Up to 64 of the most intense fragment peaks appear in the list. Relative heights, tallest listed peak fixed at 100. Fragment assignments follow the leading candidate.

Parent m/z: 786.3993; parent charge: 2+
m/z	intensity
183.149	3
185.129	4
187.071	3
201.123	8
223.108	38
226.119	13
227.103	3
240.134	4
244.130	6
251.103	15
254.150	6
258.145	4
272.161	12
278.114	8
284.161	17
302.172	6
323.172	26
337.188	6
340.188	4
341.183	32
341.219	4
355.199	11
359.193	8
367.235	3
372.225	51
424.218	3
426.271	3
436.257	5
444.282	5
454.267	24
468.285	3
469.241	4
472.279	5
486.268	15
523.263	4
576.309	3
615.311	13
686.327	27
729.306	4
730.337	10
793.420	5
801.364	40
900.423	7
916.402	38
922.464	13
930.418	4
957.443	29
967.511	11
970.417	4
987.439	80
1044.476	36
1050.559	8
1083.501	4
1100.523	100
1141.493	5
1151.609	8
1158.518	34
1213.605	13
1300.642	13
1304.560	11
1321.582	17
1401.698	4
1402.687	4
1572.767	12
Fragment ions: [(185.129, "IA internal"), (187.071, "AD internal"), (201.123, "VT internal"), (226.119, "PQ internal"), (254.150, "b3-H2O"), (258.145, "y2-NH3"), (272.161, "b3"), (284.161, "TSI-H2O internal"), (302.172, "TSI internal"), (341.183, "b4-H2O"), (355.199, "y3-NH3"), (359.193, "b4"), (372.225, "y3"), (444.282, "a5"), (454.267, "b5-H2O"), (469.241, "y4-NH3"), (472.279, "b5"), (486.268, "y4"), (615.311, "y5"), (730.337, "y6"), (916.402, "y8"), (970.417, "y9-NH3"), (987.439, "y9"), (1083.501, "y10-NH3"), (1100.523, "y10"), (1213.605, "y11"), (1300.642, "y12"), (1401.698, "y13")]
Best hit: AVTSIIADADENPQK
Conf.: high
Modifications: none | Calculated mass: 1570.7839 Da | Intensity explained: 55% | Backbone bonds with an ion: 10 of 14 | Protein's organism: Saccharomyces cerevisiae | Observed mass: 1570.784 Da | Residues whose order the peaks leave open: A1-V2, D8-A9, P13-K15

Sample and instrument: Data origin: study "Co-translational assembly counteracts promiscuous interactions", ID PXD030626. Organism: Saccharomyces cerevisiae. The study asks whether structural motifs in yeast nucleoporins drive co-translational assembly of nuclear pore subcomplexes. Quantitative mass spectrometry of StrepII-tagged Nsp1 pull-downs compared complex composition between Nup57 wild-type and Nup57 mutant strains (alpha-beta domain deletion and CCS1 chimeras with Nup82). Sample details: material: affinity pull-down eluate. The digesting enzyme was trypsin. The measurements were made on Orbitrap Fusion Lumos. Charge deconvolution was applied to those fragments whose charge was readable.